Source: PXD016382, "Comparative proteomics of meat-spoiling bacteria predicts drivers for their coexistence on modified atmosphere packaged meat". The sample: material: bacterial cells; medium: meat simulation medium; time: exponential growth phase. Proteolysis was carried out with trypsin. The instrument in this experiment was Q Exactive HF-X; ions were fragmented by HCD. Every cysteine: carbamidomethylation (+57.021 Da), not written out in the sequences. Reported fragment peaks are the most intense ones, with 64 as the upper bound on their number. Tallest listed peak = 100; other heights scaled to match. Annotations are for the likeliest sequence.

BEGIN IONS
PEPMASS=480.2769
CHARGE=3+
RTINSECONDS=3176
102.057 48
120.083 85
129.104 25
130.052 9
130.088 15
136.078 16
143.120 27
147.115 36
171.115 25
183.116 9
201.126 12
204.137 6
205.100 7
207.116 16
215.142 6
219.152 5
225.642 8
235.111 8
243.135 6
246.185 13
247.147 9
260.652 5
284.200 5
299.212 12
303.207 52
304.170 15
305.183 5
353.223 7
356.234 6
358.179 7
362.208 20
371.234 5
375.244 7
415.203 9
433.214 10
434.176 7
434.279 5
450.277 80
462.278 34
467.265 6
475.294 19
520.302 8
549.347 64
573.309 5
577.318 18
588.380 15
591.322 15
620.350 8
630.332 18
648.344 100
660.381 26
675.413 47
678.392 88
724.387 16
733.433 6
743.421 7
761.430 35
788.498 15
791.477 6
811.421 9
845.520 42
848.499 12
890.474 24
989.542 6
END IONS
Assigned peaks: 102.057 = immonium E; 120.083 = immonium F; 129.104 = y1-H2O+; 130.088 = y1-NH3+; 136.078 = immonium Y; 147.115 = y1+; 205.100 = int(FG); 215.142 = int(LE-CO); 219.152 = int(VF-CO); 225.642 = y4++; 243.135 = int(LE); 246.185 = y2+; 247.147 = int(VF); 299.212 = b3+; 303.207 = y3+; 304.170 = int(VFG); 433.214 = int(EVFG); 434.279 = a4+; 450.277 = y4+; 462.278 = b4+; 549.347 = y5+; 573.309 = b5-H2O+; 591.322 = b5+; 620.350 = a6+; 630.332 = b6-H2O+; 648.344 = b6+; 660.381 = y6-H2O+; 678.392 = y6+; 733.433 = a7+; 743.421 = b7-H2O+; 761.430 = b7+; 791.477 = y7+; 848.499 = y8+; 890.474 = b8+; 989.542 = b9+
Putative IDs:
* KGIYEGLEVFGVK - 0.99
Chemical formula: C68H107N15O19; Theoretical neutral mass: 1437.7868 Da; Bond coverage: 10 of 12; Species: Brochothrix thermosphacta; Observed mass: 1437.809 Da
Another precursor seems to contribute: LGISLLGTGK, charge 2, m/z 479.81; its peaks: 171.115 = b2+; 204.137 = y2+; 284.200 = b3+; 362.208 = y4+; 371.234 = b4+; 475.294 = y5+; 588.380 = y6+; 675.413 = y7+; 788.498 = y8+; 845.520 = y9+